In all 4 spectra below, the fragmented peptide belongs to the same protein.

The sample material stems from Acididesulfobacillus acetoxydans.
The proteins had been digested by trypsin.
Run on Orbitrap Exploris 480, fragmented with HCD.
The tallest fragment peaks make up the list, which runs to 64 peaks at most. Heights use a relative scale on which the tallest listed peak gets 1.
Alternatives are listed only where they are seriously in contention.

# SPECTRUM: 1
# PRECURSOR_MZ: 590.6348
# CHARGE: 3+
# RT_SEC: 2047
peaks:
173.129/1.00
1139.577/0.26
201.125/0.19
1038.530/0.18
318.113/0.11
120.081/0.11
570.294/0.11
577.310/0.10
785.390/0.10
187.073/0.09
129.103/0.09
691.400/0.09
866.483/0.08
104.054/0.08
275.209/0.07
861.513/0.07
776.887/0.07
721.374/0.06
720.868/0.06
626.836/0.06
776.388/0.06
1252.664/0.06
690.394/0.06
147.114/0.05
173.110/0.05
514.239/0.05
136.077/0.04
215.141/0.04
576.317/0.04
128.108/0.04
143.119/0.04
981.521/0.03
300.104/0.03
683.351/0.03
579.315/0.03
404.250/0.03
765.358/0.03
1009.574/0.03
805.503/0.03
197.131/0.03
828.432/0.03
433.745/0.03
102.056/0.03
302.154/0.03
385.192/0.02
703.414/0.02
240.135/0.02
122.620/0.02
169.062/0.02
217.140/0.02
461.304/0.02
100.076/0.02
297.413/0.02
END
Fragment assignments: 147.114 = y1+, 275.209 = y2+, 404.250 = y3+, 703.414 = y5+, 866.483 = y6+, 433.745 = y6++, 1038.530 = y8+, 1139.577 = y9+, 570.294 = y9++, 1252.664 = y10+, 626.836 = y10++, 720.868 = y12++, 785.390 = y13++, 201.125 = b2+, 129.103 = y1-H2O+, 683.351 = y11-H2O++, 776.388 = y13-H2O++, 173.129 = a2+, 169.062 = internal EG-H2O, 187.073 = internal EG, 197.131 = internal LT-H2O, 215.141 = internal LT, 300.104 = internal EGM-H2O, 302.154 = internal GML, 318.113 = internal EGM, 102.056 = imm. E, 104.054 = imm. M, 136.077 = imm. Y, 721.374 = y12++ 13C, 776.887 = y13-H2O++ 13C
Possible identities:
- SIEGMLTGDYLWEKK [99%]

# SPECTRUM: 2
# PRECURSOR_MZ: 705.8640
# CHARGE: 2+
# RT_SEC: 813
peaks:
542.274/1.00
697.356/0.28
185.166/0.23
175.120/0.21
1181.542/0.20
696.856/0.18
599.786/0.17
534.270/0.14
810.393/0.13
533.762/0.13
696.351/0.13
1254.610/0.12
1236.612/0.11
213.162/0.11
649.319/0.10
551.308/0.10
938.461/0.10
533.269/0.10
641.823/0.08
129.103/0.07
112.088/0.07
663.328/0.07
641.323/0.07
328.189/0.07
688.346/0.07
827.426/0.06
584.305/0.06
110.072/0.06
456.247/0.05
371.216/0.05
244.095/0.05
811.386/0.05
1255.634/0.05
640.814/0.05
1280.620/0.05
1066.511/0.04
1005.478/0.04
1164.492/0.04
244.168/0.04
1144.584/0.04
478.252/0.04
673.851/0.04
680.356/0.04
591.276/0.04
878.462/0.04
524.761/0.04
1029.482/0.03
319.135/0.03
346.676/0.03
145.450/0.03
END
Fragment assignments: 175.120 = y1+, 551.308 = y4+, 680.356 = y5+, 827.426 = y6+, 478.252 = y7++, 542.274 = y8++, 599.786 = y9++, 649.319 = y10++, 213.162 = b2+, 328.189 = b3+, 456.247 = b4+, 584.305 = b5+, 1236.612 = b10+, 371.216 = y3-NH3+, 663.328 = y5-NH3+, 810.393 = y6-NH3+, 938.461 = y7-NH3+, 1066.511 = y8-NH3+, 533.269 = y8-H2O++, 533.762 = y8-NH3++, 1181.542 = y9-NH3+, 591.276 = y9-NH3++, 1280.620 = y10-NH3+, 640.814 = y10-NH3++, 1005.478 = b8-H2O+, 185.166 = a2+, 696.856 = p-H2O++, 697.356 = p-NH3++, 244.095 = internal DQ, 112.088 = imm. R-NH3
Possible identities:
- IVDQQFEYGRR [99%]

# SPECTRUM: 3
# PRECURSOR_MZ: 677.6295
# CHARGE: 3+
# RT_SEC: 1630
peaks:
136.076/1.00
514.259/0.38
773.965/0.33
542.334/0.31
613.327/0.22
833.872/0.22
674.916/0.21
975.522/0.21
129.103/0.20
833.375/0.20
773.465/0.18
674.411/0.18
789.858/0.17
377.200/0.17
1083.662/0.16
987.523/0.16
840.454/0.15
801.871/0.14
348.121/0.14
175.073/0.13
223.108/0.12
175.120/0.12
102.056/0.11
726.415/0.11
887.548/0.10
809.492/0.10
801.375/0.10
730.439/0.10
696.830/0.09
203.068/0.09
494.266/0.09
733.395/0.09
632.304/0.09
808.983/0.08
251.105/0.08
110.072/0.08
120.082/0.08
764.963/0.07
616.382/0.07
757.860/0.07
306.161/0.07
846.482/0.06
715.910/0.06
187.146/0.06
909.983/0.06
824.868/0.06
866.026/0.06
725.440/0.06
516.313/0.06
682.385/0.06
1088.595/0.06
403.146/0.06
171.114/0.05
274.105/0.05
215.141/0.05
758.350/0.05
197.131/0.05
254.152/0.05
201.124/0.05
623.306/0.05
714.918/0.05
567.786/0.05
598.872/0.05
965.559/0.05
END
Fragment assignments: 175.120 = y1+, 306.161 = y2+, 377.200 = y3+, 514.259 = y4+, 613.327 = y5+, 726.415 = y6+, 840.454 = y7+, 987.523 = y8+, 494.266 = y8++, 567.786 = y9++, 632.304 = y10++, 696.830 = y11++, 789.858 = y13++, 833.375 = y14++, 203.068 = b2+, 623.306 = y10-H2O++, 757.860 = y13-CH4SO++, 801.375 = y14-CH4SO++, 824.868 = y14-NH3++, 348.121 = b3-H2O+, 175.073 = a2+, 223.108 = internal SY-CO, 251.105 = internal SY, 274.105 = internal SGE, 403.146 = internal SGEE, 102.056 = imm. E, 110.072 = imm. H, 120.082 = imm. F, 136.076 = imm. Y, 801.871 = y14-CH4SO++ 13C, 833.872 = y14++ 13C
Possible identities:
- DSYSGEEEM[+15.9949]FNLVHAMR [99%]

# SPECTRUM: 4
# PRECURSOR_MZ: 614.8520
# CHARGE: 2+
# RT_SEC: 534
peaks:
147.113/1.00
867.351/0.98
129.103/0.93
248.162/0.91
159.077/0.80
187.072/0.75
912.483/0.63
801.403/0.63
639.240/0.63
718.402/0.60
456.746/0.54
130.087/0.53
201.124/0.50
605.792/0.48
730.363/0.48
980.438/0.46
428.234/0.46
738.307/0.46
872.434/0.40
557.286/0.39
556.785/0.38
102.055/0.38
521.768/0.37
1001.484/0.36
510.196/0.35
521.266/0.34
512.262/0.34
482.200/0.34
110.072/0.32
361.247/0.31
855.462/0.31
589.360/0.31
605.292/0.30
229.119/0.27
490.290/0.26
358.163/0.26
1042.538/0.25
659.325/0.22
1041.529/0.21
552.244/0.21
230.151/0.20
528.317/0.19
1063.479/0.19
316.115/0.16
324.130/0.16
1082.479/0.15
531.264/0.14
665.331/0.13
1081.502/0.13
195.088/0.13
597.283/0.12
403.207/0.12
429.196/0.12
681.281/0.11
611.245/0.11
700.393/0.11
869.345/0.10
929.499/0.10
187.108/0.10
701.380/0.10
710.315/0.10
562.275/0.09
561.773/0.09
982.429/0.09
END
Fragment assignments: 147.113 = y1+, 528.317 = y5+, 801.403 = y8+, 929.499 = y9+, 187.108 = b2+, 701.380 = b7+, 912.483 = b9+, 456.746 = b9++, 129.103 = y1-H2O+, 130.087 = y1-NH3+
Possible identities:
- SVIKSADPNGIK [99%]
Probable second peptide in the scan: DAEGHEVELTK (2+, m/z 614.30): 187.072 = b2+, 248.162 = y2+, 316.115 = b3+, 361.247 = y3+, 490.290 = y4+, 510.196 = b5+, 589.360 = y5+, 639.240 = b6+, 718.402 = y6+, 738.307 = b7+, 855.462 = y7+, 867.351 = b8+, 980.438 = b9+, 1041.529 = y9+

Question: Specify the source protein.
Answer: fructose-bisphosphate aldolase (DEACI_0562, A0A8S0WYF7).

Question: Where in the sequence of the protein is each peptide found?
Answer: DSYSGEEEMFNLVHAMR (49-65), SIEGMLTGDYLWEKK (92-106), SVIKSADPNGIK (153-164), IVDQQFEYGRR (166-176).

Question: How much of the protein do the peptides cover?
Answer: Covered: 55 of 306 residues = 18%.